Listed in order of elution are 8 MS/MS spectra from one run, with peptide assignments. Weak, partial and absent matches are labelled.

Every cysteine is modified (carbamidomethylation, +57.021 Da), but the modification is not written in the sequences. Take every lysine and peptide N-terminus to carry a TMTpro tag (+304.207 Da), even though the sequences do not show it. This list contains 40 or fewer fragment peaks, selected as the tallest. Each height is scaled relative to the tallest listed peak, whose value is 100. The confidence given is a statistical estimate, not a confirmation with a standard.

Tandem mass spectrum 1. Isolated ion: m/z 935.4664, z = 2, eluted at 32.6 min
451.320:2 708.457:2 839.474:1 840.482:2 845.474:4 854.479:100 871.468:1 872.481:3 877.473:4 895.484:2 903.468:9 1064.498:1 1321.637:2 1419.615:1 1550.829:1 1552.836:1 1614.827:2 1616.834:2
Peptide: S[Phospho]M[Oxidation]REEETGVK
Posterior probability: 0.60
Runners-up: something unlisted (confidence 0.40)
Ion assignments: y1 = 451.320, y4 = 708.457, b9 = 1419.615, b6-H3PO4 = 1064.498, b9-H3PO4 = 1321.637, precursor-CH4SO++ = 903.468

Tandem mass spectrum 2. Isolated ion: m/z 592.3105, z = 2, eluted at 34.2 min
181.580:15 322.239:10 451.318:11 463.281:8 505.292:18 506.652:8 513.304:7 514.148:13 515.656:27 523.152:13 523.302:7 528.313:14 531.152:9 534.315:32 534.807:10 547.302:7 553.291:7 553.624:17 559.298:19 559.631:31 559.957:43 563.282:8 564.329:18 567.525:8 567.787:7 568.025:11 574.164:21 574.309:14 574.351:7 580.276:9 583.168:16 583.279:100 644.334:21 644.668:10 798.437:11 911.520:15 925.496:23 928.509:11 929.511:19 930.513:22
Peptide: S[Phospho]HSLSIR
Posterior probability: 0.40
Runners-up: SHSLS[Phospho]IR (confidence 0.25); SHS[Phospho]LSIR (confidence 0.20)
Ion assignments (top candidate): b5-H3PO4 = 798.437, b6-H3PO4 = 911.520

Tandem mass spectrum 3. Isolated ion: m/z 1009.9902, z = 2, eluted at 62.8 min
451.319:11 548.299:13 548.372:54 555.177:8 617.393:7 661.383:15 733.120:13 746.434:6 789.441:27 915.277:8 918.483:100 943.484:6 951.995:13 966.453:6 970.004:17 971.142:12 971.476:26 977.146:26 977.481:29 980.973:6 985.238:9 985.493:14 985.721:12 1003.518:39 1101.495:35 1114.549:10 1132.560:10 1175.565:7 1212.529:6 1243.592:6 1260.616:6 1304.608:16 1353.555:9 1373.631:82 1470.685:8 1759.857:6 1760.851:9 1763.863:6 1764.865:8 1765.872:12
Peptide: NELQEPCES[Phospho]PK
Posterior probability: 0.99
Elemental formula: C70[13C]14H138N17[15N]4O31PS; Bond coverage: 8 of 10
Ion assignments: y1 = 451.319, y2 = 548.372, y6 = 1101.495, b2 = 548.299, b3 = 661.383, b4 = 789.441, b5 = 918.483, b7 = 1175.565, b8 = 1304.608, y3-H3PO4 = 617.393, y4-H3PO4 = 746.434, y6-H3PO4 = 1003.518, y7-H3PO4 = 1132.560, y7-H2O = 1212.529, y8-H3PO4 = 1260.616, b9-H3PO4 = 1373.631, b10-H3PO4 = 1470.685

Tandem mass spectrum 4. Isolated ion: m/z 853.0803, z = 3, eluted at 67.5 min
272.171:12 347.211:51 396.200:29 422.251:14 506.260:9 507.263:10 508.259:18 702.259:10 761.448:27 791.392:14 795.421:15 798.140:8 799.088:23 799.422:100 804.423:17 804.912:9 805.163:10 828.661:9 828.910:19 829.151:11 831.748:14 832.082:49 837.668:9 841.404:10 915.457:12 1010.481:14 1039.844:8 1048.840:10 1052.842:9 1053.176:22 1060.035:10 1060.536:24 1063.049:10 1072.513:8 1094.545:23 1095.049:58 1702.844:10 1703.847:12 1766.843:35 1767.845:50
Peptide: NTLQPEEM[Oxidation]LSTSDPRVS[Phospho]PR
Posterior probability: 0.60
Runners-up: something unlisted (confidence 0.40)
Ion assignments: y2 = 272.171, y6 = 791.392, y6++ = 396.200, b4 = 761.448, b13 = 1766.843, b16++ = 1060.035, y6-H3PO4++ = 347.211, b13-CH4SO = 1702.844, b17-H3PO4++ = 1094.545, precursor-CH4SO+++ = 831.748, b16++ M+1 = 1060.536, b17-H3PO4++ M+1 = 1095.049, b13-CH4SO M+1 = 1703.847, b13 M+1 = 1767.845

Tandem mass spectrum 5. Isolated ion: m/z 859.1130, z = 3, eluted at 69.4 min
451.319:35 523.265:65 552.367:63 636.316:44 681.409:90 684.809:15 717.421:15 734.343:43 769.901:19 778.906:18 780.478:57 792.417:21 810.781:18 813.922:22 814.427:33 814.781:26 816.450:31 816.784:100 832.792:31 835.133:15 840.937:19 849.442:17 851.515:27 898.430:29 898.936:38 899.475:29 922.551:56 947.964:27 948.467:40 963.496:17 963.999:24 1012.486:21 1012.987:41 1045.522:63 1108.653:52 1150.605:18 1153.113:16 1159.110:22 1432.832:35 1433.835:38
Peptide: SEDRPSS[Phospho]PQVSVAAVETK
Posterior probability: 0.90
Runners-up: SEDRPS[Phospho]SPQVSVAAVETK (confidence 0.10)
Elemental formula: C94[13C]14H182N25[15N]4O40P; Bond coverage: 11 of 17
Ion assignments (top candidate): y1 = 451.319, y2 = 552.367, y3 = 681.409, y4 = 780.478, y5 = 851.515, y6 = 922.551, y8 = 1108.653, y11 = 1432.832, b3 = 636.316, b4 = 792.417, b9++ = 684.809, b10++ = 734.343, b14++ = 898.430, b15++ = 947.964, b16++ = 1012.486, b7-H3PO4 = 1045.522, b7-H3PO4++ = 523.265, b13-H3PO4++ = 813.922, b14-H3PO4++ = 849.442, b16-H3PO4++ = 963.496, b13-H3PO4++ M+1 = 814.427, b14++ M+1 = 898.936, b15++ M+1 = 948.467, b16-H3PO4++ M+1 = 963.999, b16++ M+1 = 1012.987, y11 M+1 = 1433.835

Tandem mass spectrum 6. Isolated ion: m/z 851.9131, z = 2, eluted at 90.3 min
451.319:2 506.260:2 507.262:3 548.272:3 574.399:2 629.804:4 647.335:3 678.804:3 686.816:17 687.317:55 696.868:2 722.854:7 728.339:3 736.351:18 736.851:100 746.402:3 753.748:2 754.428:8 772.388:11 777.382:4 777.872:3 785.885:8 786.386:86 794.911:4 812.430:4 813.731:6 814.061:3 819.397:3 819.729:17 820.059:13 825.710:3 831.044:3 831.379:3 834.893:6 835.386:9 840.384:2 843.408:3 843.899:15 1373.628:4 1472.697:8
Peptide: LRNY[Phospho]YYDVVN
Posterior probability: 0.40
Runners-up: LRNYY[Phospho]YDVVN (confidence 0.30); LRNYYY[Phospho]DVVN (confidence 0.20)
Ion assignments (top candidate): b2 = 574.399, b7++ = 686.816, b8++ = 736.351, b9++ = 785.885, b9-NH3++ = 777.382, precursor-NH3++ = 843.408

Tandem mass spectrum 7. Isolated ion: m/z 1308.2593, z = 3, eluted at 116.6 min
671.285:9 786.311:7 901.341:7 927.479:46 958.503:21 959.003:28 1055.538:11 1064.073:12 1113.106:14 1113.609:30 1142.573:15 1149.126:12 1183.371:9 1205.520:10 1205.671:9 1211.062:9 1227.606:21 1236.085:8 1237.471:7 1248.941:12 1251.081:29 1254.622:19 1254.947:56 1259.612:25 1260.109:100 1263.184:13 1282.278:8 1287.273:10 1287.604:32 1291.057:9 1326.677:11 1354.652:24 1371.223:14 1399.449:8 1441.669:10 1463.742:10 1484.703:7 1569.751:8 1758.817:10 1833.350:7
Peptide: GYSSLDQSPDEKPLVALDTDS[Phospho]DDDFDM[Oxidation]SR
Posterior probability: 0.85
Runners-up: something unlisted (confidence 0.15)
Elemental formula: C150[13C]14H255N36[15N]4O66PS; Bond coverage: 11 of 28
Ion assignments: y5 = 671.285, y6 = 786.311, y7 = 901.341, y9 = 1183.371, y11 = 1399.449, b6 = 927.479, b7 = 1055.538, b8 = 1142.573, b10 = 1354.652, b12++ = 958.503, b15++ = 1113.106, y19-H3PO4++ = 1236.085, b12++ M+1 = 959.003, b15++ M+1 = 1113.609

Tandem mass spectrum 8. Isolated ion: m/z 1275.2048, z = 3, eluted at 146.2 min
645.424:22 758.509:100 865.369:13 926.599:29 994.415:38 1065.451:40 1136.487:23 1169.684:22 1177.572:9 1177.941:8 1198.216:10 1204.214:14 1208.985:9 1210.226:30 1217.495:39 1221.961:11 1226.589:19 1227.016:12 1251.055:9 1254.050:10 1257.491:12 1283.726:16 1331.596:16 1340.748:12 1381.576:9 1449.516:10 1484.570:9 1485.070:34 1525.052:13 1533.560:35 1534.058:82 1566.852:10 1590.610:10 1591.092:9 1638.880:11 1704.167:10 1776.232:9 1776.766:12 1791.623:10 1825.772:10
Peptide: LGGLLPAGGENGPEAT[Phospho]DVS[Phospho]DEDEAAEM[Oxidation]EDEAVR
Posterior probability: 0.90
Elemental formula: C144[13C]7H242N38[15N]2O69P2S; Bond coverage: 12 of 32
Ion assignments: y7 = 865.369, y8 = 994.415, y9 = 1065.451, y10 = 1136.487, y15 = 1791.623, y26++ = 1449.516, y28++ = 1533.560, b4 = 645.424, b5 = 758.509, b7 = 926.599, b10 = 1169.684, b11 = 1283.726, b12 = 1340.748, b14 = 1566.852, y22-H3PO4++ = 1221.961, y28-H3PO4++ = 1484.570, y28-NH3++ = 1525.052, y28++ M+1 = 1534.058

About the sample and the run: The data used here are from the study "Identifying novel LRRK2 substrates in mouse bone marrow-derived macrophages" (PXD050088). Species sampled: Mus musculus. Recorded for this sample: material: bone marrow-derived macrophages. Digested with trypsin. The measurements used Orbitrap Eclipse as the mass spectrometer and CID for fragmentation.